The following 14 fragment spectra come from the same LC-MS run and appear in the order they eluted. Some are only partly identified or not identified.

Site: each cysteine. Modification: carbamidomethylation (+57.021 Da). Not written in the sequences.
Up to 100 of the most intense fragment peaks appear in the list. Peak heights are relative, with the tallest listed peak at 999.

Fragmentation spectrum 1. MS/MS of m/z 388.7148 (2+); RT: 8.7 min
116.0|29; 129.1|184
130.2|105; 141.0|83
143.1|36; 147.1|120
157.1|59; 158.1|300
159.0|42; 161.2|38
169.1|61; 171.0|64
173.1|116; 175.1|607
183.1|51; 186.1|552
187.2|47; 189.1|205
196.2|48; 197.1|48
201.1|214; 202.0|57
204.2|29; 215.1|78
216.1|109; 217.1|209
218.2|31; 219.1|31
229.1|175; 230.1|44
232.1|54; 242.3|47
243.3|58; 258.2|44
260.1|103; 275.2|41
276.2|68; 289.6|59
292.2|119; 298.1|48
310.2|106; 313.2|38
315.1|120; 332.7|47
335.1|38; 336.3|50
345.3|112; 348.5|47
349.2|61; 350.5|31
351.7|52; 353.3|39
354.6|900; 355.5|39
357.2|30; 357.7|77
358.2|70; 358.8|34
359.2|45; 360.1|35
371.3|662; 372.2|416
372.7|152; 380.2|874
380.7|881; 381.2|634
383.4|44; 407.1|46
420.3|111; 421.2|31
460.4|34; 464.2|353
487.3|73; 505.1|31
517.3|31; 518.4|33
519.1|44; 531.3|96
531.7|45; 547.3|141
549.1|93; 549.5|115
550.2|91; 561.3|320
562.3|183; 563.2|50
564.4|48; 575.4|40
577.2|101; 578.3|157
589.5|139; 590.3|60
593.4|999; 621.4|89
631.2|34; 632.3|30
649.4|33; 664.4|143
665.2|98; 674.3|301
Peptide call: no reliable match
Neutral mass: 775.415 Da

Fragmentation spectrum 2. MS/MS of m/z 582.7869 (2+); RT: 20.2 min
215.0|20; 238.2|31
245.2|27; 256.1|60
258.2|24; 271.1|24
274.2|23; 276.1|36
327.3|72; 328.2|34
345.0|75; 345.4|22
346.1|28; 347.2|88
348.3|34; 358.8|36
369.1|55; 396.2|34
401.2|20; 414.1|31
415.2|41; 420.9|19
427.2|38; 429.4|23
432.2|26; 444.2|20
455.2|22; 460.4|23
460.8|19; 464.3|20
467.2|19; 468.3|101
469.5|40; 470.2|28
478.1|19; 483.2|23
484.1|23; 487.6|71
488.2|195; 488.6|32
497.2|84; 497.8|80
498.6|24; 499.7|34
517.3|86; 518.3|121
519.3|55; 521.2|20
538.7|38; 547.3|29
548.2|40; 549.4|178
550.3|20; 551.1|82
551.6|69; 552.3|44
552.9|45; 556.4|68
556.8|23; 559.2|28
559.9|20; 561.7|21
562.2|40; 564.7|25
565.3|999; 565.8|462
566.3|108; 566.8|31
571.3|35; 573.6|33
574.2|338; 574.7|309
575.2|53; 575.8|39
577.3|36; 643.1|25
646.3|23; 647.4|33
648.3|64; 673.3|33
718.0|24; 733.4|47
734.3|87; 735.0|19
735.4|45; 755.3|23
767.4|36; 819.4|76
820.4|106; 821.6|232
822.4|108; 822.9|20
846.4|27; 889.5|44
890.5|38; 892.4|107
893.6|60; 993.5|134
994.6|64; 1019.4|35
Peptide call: not identified
Neutral mass: 1163.559 Da

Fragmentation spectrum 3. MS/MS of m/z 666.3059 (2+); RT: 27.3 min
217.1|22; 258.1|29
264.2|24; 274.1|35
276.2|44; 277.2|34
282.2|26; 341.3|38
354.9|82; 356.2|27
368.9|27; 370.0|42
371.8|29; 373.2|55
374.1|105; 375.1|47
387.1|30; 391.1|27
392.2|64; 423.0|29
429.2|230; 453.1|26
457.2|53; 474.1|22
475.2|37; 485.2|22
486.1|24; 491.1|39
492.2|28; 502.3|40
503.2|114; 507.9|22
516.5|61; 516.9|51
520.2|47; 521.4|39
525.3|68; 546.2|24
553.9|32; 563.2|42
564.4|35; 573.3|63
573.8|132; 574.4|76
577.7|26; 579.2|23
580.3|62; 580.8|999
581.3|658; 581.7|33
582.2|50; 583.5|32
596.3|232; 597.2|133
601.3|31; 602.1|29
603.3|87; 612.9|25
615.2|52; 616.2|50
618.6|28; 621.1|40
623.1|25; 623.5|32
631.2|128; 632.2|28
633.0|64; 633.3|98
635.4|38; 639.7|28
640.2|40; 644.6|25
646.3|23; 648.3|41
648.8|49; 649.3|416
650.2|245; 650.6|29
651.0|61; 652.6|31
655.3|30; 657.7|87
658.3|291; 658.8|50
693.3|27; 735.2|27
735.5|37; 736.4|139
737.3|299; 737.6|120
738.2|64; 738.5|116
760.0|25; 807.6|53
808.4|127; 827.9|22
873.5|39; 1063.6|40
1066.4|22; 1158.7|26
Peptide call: unknown
Neutral mass: 1330.597 Da

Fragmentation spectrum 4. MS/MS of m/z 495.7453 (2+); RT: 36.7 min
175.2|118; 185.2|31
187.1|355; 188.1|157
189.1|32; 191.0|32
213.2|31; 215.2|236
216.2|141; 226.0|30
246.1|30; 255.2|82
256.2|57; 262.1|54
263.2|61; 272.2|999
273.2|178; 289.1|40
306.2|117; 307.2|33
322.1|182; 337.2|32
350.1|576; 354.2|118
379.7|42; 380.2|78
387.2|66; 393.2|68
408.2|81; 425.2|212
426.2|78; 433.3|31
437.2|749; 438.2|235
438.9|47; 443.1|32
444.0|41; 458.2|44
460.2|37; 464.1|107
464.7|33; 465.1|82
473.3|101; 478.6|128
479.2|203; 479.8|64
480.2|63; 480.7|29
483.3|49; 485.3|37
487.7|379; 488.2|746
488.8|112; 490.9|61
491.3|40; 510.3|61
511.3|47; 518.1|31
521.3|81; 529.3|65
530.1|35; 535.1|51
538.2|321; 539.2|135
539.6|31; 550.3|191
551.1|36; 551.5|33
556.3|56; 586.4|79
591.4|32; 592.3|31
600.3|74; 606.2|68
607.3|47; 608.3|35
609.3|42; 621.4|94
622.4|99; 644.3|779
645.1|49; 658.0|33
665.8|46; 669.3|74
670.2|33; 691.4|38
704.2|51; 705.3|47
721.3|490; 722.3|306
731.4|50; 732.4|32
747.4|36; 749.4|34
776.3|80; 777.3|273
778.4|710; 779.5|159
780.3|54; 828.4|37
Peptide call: no peptide assigned
Neutral mass: 989.476 Da

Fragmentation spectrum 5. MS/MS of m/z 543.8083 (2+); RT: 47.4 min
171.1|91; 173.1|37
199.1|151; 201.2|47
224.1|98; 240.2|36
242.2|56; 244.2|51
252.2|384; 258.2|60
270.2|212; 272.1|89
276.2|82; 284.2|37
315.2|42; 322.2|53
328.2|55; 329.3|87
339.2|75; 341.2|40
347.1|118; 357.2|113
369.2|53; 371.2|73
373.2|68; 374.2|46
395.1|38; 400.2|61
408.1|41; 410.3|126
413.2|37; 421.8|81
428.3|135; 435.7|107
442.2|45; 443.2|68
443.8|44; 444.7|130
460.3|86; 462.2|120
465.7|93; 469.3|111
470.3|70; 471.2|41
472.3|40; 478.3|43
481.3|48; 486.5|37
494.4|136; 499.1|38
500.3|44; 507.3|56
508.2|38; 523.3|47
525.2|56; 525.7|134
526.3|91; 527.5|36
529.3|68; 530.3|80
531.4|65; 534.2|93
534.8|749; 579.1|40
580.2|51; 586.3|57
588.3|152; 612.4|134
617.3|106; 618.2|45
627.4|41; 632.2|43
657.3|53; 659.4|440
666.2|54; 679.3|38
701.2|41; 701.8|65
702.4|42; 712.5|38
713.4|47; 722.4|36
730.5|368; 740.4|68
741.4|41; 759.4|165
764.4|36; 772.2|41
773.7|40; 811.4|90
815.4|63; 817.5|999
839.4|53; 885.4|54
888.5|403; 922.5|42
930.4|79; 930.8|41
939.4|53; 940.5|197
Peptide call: QLEGALKEAK [more likely than not]
Neutral mass: 1085.602 Da
Annotation:
347.1 y3
588.3 y5
659.4 y6
242.2 b2
371.2 b3
428.3 b4
499.1 b5
612.4 b6
740.4 b7
940.5 b9
329.3 y3-H2O
224.1 b2-H2O
410.3 b4-H2O
481.3 b5-H2O
722.4 b7-H2O
922.5 b9-H2O
400.2 a4
534.8 precursor-H2O 2+
741.4 b7 M+1

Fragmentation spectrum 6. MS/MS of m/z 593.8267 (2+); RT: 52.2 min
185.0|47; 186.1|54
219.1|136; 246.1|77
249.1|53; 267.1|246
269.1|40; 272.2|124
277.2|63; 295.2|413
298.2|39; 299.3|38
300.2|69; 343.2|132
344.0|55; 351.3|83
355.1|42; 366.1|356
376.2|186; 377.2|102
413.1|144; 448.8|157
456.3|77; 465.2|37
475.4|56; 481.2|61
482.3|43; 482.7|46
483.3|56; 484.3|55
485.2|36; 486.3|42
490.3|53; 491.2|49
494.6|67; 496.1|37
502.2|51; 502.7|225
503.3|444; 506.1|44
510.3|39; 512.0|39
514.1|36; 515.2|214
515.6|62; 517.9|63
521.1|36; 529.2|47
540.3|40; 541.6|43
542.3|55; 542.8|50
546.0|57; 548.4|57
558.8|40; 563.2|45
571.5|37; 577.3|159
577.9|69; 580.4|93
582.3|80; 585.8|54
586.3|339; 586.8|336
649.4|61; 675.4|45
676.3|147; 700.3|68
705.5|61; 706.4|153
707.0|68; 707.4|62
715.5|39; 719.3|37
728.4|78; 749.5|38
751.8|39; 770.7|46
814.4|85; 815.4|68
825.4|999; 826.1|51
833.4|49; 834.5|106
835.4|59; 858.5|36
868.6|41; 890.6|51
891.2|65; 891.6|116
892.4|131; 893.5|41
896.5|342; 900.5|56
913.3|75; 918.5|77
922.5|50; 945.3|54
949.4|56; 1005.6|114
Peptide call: not identified
Neutral mass: 1185.639 Da

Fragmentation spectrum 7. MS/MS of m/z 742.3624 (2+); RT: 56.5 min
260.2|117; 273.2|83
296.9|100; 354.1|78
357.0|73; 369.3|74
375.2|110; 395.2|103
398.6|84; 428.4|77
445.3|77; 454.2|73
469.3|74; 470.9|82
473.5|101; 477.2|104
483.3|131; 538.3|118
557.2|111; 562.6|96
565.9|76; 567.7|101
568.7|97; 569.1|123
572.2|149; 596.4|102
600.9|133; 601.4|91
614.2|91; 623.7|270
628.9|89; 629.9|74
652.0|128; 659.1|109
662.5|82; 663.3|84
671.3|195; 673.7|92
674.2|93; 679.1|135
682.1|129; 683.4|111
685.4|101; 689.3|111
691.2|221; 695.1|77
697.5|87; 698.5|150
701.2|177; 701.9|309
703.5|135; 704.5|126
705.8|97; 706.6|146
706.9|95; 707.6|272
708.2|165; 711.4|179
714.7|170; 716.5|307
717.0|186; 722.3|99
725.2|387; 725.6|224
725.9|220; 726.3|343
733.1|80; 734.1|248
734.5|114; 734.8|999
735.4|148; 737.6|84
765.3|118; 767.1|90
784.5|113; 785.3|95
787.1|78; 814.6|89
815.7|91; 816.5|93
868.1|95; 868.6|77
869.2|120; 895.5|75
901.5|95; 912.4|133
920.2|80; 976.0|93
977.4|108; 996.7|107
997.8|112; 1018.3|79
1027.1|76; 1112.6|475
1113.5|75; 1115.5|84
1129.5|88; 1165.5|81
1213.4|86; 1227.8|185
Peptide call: no peptide assigned
Neutral mass: 1482.710 Da

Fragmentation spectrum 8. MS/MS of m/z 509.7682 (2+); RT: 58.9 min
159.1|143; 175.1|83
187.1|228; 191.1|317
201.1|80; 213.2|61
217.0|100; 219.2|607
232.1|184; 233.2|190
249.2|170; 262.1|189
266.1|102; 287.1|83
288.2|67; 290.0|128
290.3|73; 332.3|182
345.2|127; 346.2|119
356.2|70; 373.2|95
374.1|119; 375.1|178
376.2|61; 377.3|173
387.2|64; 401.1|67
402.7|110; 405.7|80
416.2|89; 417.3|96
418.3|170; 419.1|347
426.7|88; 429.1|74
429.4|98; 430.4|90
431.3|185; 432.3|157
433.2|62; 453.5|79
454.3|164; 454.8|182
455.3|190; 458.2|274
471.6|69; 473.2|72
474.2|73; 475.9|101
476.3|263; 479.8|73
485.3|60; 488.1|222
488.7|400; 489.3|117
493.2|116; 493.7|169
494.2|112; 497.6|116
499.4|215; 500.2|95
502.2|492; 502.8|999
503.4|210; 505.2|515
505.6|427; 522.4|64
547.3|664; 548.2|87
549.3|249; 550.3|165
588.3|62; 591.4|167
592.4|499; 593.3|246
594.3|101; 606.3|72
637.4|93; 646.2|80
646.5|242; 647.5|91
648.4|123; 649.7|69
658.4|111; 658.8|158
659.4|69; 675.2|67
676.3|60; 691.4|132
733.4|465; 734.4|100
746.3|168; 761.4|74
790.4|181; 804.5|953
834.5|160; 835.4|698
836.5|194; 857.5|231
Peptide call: no peptide assigned
Neutral mass: 1017.522 Da

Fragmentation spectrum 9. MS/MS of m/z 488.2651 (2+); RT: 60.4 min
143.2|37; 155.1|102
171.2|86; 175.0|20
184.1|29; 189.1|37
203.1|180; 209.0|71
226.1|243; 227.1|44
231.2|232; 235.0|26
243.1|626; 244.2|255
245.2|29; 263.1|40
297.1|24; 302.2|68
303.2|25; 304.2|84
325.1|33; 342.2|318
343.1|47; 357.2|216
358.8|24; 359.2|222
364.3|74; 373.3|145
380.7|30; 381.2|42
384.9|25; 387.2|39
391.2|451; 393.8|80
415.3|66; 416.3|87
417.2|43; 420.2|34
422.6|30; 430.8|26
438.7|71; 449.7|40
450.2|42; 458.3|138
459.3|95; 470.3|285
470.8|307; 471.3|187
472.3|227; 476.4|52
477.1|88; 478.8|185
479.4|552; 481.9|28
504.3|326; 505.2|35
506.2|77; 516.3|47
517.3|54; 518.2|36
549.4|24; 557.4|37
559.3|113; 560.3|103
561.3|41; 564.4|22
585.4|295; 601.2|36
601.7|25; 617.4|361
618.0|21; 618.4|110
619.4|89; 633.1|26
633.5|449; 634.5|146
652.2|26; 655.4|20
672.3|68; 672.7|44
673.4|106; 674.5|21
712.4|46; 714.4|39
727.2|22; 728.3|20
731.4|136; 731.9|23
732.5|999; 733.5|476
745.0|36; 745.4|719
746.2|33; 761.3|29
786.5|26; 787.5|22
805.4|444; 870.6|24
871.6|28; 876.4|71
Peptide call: VMQLLSER [highly likely]
Molecular formula: C41H74N12O13S
Precursor mass error: -6.4 ppm
Share of listed intensity explained: 34%
Cleavages seen: 6 of 7
Neutral mass: 974.516 Da
Annotation:
304.2 y2
391.2 y3
504.3 y4
617.4 y5
745.4 y6
876.4 y7
231.2 b2
359.2 b3
472.3 b4
585.4 b5
672.3 b6
342.2 b3-NH3
655.4 b6-NH3
203.1 a2
373.3 y6 2+ or y3-H2O
479.4 precursor-H2O 2+
505.2 y4 M+1

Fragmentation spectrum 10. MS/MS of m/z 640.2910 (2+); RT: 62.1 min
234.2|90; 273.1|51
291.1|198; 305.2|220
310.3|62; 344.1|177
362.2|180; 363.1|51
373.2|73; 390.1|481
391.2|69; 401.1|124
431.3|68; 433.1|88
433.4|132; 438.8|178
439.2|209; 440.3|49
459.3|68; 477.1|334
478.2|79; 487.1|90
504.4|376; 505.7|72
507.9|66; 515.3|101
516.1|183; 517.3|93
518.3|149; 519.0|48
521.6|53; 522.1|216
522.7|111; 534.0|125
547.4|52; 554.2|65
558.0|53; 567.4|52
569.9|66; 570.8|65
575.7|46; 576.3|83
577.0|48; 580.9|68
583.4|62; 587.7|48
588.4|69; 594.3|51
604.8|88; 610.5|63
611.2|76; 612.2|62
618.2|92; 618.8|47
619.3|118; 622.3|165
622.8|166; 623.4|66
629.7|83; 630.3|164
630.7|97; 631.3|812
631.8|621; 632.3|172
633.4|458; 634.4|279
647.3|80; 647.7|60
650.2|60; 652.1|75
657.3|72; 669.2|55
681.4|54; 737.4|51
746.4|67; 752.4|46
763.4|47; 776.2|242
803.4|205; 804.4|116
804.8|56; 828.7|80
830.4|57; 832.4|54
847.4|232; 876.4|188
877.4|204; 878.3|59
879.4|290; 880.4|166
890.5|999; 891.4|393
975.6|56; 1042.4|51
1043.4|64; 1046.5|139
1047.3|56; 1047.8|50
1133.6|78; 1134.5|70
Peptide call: unknown
Neutral mass: 1278.567 Da

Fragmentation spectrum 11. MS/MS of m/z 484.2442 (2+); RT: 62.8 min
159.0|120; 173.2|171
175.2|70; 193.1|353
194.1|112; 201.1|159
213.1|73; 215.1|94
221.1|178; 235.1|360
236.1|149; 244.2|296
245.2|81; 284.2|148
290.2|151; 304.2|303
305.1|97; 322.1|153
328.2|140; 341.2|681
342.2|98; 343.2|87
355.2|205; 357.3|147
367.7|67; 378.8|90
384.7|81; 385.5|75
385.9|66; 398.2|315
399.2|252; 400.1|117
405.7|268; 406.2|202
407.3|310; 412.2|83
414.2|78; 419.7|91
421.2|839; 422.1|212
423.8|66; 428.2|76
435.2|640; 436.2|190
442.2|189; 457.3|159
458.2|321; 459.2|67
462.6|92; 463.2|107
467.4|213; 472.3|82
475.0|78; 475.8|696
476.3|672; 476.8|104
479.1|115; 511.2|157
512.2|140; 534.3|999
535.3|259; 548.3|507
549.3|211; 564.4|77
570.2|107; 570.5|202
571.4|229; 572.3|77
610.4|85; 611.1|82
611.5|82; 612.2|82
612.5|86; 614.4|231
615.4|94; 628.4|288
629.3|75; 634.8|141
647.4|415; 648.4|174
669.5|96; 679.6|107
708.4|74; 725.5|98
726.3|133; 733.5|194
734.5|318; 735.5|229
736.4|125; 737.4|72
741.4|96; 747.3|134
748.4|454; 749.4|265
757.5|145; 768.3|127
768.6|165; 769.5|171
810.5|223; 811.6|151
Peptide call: unassigned
Neutral mass: 966.474 Da

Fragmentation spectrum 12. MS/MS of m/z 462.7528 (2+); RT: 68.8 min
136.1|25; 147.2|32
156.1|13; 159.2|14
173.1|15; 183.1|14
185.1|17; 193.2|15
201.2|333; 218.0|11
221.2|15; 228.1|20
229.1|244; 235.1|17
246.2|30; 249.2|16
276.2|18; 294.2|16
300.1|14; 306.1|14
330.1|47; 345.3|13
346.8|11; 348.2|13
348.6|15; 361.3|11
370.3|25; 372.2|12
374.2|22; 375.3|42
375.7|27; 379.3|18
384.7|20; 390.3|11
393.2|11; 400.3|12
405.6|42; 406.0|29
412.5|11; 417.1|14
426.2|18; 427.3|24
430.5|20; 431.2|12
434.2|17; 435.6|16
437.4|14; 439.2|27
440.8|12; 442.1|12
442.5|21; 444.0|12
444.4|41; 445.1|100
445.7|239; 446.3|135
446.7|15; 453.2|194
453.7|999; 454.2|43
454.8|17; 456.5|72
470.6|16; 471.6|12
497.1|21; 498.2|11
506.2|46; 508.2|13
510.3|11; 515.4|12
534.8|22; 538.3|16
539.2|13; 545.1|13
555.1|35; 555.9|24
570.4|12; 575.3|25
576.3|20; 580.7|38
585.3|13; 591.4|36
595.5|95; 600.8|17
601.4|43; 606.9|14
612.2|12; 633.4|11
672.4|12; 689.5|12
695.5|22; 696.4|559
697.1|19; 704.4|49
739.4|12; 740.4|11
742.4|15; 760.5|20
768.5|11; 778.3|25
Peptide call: DLTSYVVK [highly likely]
Molecular formula: C42H69N9O14
Precursor mass error: -5.8 ppm
Share of listed intensity explained: 51%
Cleavages seen: 4 of 7
Neutral mass: 923.491 Da
Annotation:
147.2 y1
246.2 y2
595.5 y5
696.4 y6
229.1 b2
330.1 b3
778.3 b7
760.5 b7-H2O
201.2 a2
453.7 precursor-H2O 2+
136.1 immonium Y

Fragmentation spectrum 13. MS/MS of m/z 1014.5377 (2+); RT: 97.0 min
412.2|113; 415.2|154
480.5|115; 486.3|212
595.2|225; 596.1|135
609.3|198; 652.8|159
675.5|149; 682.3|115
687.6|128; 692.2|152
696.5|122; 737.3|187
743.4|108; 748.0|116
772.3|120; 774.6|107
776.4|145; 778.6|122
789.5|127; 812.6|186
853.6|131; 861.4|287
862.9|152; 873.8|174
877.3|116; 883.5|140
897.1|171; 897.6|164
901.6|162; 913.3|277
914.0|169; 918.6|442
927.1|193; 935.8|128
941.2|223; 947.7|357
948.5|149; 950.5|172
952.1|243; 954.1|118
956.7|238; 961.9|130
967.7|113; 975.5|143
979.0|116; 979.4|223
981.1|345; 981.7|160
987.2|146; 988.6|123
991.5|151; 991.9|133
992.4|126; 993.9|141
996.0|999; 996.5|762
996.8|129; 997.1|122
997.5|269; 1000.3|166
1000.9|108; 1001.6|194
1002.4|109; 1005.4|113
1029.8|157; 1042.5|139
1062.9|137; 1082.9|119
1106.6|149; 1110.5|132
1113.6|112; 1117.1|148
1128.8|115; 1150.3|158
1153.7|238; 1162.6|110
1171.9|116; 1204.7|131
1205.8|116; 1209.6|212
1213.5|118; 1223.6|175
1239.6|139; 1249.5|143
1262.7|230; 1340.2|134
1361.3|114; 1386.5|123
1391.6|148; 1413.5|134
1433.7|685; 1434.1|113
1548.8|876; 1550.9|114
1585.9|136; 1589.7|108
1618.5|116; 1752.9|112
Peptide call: no confident match
Neutral mass: 2027.061 Da

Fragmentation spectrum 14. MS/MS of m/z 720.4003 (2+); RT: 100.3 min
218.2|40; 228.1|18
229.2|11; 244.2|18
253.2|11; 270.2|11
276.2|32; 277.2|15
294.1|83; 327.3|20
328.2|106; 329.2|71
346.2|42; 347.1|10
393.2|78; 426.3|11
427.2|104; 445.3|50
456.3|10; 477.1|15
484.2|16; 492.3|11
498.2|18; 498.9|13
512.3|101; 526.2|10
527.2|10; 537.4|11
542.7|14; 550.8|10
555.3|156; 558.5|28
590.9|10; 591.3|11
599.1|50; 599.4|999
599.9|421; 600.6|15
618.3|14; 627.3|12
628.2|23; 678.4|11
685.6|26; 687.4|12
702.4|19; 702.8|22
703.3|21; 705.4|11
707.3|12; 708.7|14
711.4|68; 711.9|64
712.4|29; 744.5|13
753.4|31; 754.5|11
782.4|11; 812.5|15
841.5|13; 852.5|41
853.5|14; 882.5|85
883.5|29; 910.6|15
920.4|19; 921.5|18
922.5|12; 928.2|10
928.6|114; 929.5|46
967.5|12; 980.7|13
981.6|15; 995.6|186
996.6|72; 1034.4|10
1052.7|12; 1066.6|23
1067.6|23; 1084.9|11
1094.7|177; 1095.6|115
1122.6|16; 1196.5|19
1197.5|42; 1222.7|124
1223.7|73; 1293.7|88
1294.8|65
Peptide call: QNIRCGRAPLVR [highly likely]
Molecular formula: C59H106N24O16S
Precursor mass error: -5.5 ppm
Share of listed intensity explained: 36%
Cleavages seen: 3 of 11
Neutral mass: 1438.786 Da
Annotation:
555.3 y5
928.6 y8
599.4 y10 2+
512.3 b4
1066.6 y9-H2O
1067.6 y9-NH3
1293.7 y11-H2O
328.2 a3
929.5 y8 M+1

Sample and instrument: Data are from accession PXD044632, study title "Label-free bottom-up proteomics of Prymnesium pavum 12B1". The sample was sourced from Prymnesium parvum. Sample conditions: strain: 12B1; material: lyophilized cell pellet; extract: tryptic peptides (urea/SDS lysate). Digest: trypsin. For these measurements the instrument was Orbitrap Fusion and fragmentation was done by CID. Fragment m/z values are accurate only to about 0.5.